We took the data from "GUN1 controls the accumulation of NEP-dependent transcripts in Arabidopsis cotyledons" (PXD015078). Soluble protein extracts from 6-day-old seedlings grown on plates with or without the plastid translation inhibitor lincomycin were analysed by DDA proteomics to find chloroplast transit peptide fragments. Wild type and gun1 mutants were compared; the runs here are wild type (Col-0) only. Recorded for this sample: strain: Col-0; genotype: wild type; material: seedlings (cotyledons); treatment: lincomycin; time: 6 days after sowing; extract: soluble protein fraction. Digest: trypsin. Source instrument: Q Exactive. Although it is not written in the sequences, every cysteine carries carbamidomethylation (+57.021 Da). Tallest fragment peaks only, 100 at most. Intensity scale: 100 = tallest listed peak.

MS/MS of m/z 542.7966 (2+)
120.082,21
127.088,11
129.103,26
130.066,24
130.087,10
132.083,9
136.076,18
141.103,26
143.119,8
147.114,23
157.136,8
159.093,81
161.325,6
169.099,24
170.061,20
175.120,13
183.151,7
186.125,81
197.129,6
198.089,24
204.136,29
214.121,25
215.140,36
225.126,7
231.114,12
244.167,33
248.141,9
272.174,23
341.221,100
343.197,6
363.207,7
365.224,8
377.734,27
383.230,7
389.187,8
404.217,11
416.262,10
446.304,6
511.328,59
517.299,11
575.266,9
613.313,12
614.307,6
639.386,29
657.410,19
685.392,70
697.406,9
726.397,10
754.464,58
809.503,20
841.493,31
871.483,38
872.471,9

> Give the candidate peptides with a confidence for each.
1) NVWPAIEAGK | confident

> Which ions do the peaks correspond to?
m/z 159.093: imm. W
m/z 186.125: a2
m/z 685.392: y7
m/z 871.483: y8
m/z 204.136: y2
m/z 129.103: y1-H2O
m/z 214.121: b2
m/z 147.114: y1
m/z 404.217: y4
m/z 517.299: y5
m/z 130.087: y1-NH3
m/z 343.197: y7^2

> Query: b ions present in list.
b2.